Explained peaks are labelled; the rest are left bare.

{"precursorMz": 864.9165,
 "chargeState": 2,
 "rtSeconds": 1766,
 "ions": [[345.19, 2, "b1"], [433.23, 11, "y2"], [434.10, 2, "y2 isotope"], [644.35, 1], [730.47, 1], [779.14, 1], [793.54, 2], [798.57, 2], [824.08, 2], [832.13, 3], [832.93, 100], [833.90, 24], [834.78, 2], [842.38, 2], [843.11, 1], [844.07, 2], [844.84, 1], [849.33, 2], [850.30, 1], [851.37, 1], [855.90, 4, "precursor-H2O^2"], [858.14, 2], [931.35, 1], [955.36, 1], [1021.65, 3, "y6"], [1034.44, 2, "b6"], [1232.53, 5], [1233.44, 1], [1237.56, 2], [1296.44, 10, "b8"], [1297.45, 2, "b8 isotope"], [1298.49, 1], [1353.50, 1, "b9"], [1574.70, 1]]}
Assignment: (tmt)-DM(ox)SEYYFDGK(tmt) (0.90)
Formula: C72[13C]8H115N13[15N]2O25S
Calculated monoisotopic mass: 1727.8118 Da
Explained intensity: 19%
Bond coverage: 5 of 9
Protein match: All trans-polyprenyl-diphosphate synthase PDSS1 (Pdss1, Q33DR2)
Residues: 117-126
Taxon: Mus musculus
Measured neutral mass: 1727.818 Da
Stretches of unproven order: M2-E4, F7-D8

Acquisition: In terms of species, the sample is from Mus musculus. The sample was digested using trypsin. MS/MS on LTQ Orbitrap Velos, fragmentation by CID. Low-resolution MS/MS; allow 0.5 m/z on fragment masses.